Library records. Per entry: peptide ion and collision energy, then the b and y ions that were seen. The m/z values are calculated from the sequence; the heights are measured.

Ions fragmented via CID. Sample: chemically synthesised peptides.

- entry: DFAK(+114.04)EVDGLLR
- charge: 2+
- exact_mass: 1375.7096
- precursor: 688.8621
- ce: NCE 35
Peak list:
* 263.103 -- 4 (b2)
* 288.203 -- 3 (y2)
* 334.140 -- 5 (b3)
* 401.287 -- 4 (y3)
* 458.309 -- 18 (y4)
* 460.211 -- 1 (b7++)
* 488.722 -- 1 (b8++)
* 522.296 -- 21 (y8++)
* 545.264 -- 2 (b9++)
* 557.814 -- 100 (y9++)
* 573.336 -- 63 (y5)
* 576.278 -- 14 (b4)
* 601.806 -- 3 (b10++)
* 631.349 -- 21 (y10++)
* 672.404 -- 36 (y6)
* 705.320 -- 6 (b5)
* 801.446 -- 43 (y7)
* 804.389 -- 26 (b6)
* 919.416 -- 9 (b7)
* 976.437 -- 1 (b8)
* 1043.584 -- 9 (y8)
* 1089.521 -- 3 (b9)
* 1114.621 -- 3 (y9)
* 1202.605 -- 6 (b10)

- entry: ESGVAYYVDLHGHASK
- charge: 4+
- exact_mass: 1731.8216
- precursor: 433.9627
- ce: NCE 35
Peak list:
* 318.664 -- 2 (y6++)
* 321.838 -- 3 (y9+++)
* 373.172 -- 8 (b4)
* 375.206 -- 7 (y7++)
* 376.193 -- 34 (y10+++)
* 444.209 -- 2 (b5)
* 454.226 -- 100 (y12+++)
* 482.254 -- 31 (y9++)
* 487.249 -- 3 (y13+++)
* 506.256 -- 15 (y14+++)
* 535.267 -- 2 (y15+++)
* 563.786 -- 42 (y10++)
* 607.272 -- 2 (b6)
* 645.317 -- 4 (y11++)
* 680.836 -- 4 (y12++)

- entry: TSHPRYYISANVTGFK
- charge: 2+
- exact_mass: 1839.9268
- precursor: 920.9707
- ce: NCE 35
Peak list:
* 294.181 -- 6 (y2)
* 326.146 -- 11 (b3)
* 351.203 -- 22 (y3)
* 452.250 -- 53 (y4)
* 509.759 -- 2 (b8++)
* 551.319 -- 25 (y5)
* 553.275 -- 6 (b9++)
* 579.300 -- 20 (b5)
* 588.793 -- 4 (b10++)
* 631.824 -- 7 (y11++)
* 645.815 -- 95 (b11++)
* 665.362 -- 19 (y6)
* 695.349 -- 55 (b12++)
* 709.875 -- 4 (y12++)
* 736.399 -- 31 (y7)
* 742.363 -- 8 (b6)
* 745.873 -- 23 (b13++)
* 758.401 -- 69 (y13++)
* 774.384 -- 74 (b14++)
* 823.431 -- 45 (y8)
* 826.931 -- 76 (y14++)
* 847.918 -- 100 (b15++)
* 870.447 -- 14 (y15++)
* 905.426 -- 20 (b7)
* 936.515 -- 14 (y9)
* 1018.510 -- 68 (b8)
* 1099.578 -- 9 (y10)
* 1105.542 -- 13 (b9)
* 1176.580 -- 33 (b10)
* 1262.642 -- 18 (y11)
* 1290.623 -- 33 (b11)
* 1389.691 -- 51 (b12)
* 1418.743 -- 6 (y12)
* 1490.739 -- 16 (b13)
* 1515.795 -- 26 (y13)
* 1547.760 -- 20 (b14)
* 1694.828 -- 10 (b15)

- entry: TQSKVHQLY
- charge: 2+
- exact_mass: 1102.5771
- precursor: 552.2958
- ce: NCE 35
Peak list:
* 182.081 -- 10 (y1)
* 223.124 -- 2 (b4++)
* 230.114 -- 45 (b2)
* 295.165 -- 22 (y2)
* 317.146 -- 7 (b3)
* 341.188 -- 2 (b6++)
* 394.227 -- 2 (y6++)
* 405.217 -- 51 (b7++)
* 423.224 -- 11 (y3)
* 437.743 -- 7 (y7++)
* 445.241 -- 7 (b4)
* 461.759 -- 100 (b8++)
* 501.772 -- 6 (y8++)
* 544.309 -- 70 (b5)
* 560.283 -- 12 (y4)
* 659.351 -- 12 (y5)
* 681.368 -- 34 (b6)
* 787.446 -- 10 (y6)
* 809.426 -- 34 (b7)
* 874.478 -- 80 (y7)
* 922.510 -- 6 (b8)

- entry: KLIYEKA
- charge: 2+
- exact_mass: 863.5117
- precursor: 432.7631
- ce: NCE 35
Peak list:
* 218.150 -- 13 (y2)
* 242.186 -- 17 (b2)
* 312.174 -- 3 (y5++)
* 347.193 -- 9 (y3)
* 355.270 -- 27 (b3)
* 368.716 -- 3 (y6++)
* 388.239 -- 16 (b6++)
* 510.256 -- 33 (y4)
* 518.334 -- 10 (b4)
* 623.340 -- 100 (y5)
* 647.376 -- 45 (b5)
* 736.424 -- 89 (y6)
* 775.471 -- 10 (b6)

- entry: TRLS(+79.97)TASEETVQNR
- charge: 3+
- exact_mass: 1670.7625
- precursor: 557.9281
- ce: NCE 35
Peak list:
* 175.119 -- 5 (y1)
* 209.114 -- 2 (y3++)
* 258.156 -- 2 (b2)
* 258.648 -- 6 (y4++)
* 269.623 -- 2 (b4++)
* 289.162 -- 18 (y2)
* 309.172 -- 7 (y5++)
* 355.665 -- 10 (b6++)
* 371.240 -- 4 (b3)
* 373.693 -- 17 (y6++)
* 399.181 -- 8 (b7++)
* 417.220 -- 100 (y3)
* 438.215 -- 6 (y7++)
* 463.703 -- 31 (b8++)
* 481.731 -- 9 (y8++)
* 516.289 -- 56 (y4)
* 517.249 -- 15 (y9++)
* 528.224 -- 33 (b9++)
* 538.238 -- 14 (b4)
* 567.773 -- 1 (y10++)
* 578.748 -- 15 (b10++)
* 617.337 -- 36 (y5)
* 628.282 -- 29 (b11++)
* 639.286 -- 5 (b5)
* 651.272 -- 4 (y11++)
* 692.311 -- 24 (b12++)
* 707.814 -- 1 (y12++)
* 710.323 -- 19 (b6)
* 746.379 -- 12 (y6)
* 749.333 -- 8 (b13++)
* 797.355 -- 6 (b7)
* 875.422 -- 2 (y7)
* 926.398 -- 9 (b8)
* 1055.441 -- 4 (b9)
* 1255.557 -- 1 (b11)

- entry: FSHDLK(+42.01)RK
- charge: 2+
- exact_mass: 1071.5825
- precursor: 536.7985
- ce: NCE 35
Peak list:
* 235.108 -- 3 (b2)
* 244.100 -- 13 (b4++)
* 300.642 -- 2 (b5++)
* 303.214 -- 4 (y2)
* 351.219 -- 2 (y5++)
* 372.167 -- 8 (b3)
* 385.695 -- 2 (b6++)
* 419.748 -- 100 (y6++)
* 463.264 -- 52 (y7++)
* 473.319 -- 46 (y3)
* 487.194 -- 21 (b4)
* 586.404 -- 34 (y4)
* 600.278 -- 5 (b5)
* 701.430 -- 37 (y5)
* 770.383 -- 5 (b6)
* 838.489 -- 8 (y6)
* 925.521 -- 5 (y7)
* 926.484 -- 9 (b7)

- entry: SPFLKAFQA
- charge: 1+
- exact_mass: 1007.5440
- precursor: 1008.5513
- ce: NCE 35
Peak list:
* 332.160 -- 10 (b3)
* 445.245 -- 20 (b4)
* 564.314 -- 14 (y5)
* 573.340 -- 22 (b5)
* 644.377 -- 48 (b6)
* 677.398 -- 22 (y6)
* 791.445 -- 84 (b7)
* 824.466 -- 12 (y7)
* 919.504 -- 100 (b8)
* 921.519 -- 2 (y8)